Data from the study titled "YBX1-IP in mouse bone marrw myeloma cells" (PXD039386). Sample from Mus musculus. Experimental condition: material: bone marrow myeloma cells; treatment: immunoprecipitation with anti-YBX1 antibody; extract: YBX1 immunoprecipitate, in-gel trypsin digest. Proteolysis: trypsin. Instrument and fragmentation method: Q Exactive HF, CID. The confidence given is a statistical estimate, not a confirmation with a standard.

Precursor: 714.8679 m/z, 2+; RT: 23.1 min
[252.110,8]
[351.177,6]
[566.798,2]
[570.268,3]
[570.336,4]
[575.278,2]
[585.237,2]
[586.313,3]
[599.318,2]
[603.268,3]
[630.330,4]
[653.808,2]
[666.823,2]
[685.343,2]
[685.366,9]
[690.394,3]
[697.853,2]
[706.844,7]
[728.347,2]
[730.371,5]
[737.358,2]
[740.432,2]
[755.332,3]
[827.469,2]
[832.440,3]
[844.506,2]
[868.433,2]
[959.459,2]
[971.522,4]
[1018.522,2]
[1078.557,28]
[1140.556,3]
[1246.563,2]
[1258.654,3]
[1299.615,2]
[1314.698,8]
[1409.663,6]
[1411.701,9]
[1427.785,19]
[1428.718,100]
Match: [Carbamidomethyl]-GHVPLIAVC[Carbamidomethyl]DYK
Reliability: 55%
Not ruled out: GH[Carbamidomethyl]VPLIAVC[Carbamidomethyl]DYK (30%)
Fragment ions, taking the likeliest candidate: 585.237 y4, 755.332 y6, 868.433 y7, 1078.557 y9, 1314.698 y11, 252.110 b2, 351.177 b3, 844.506 b8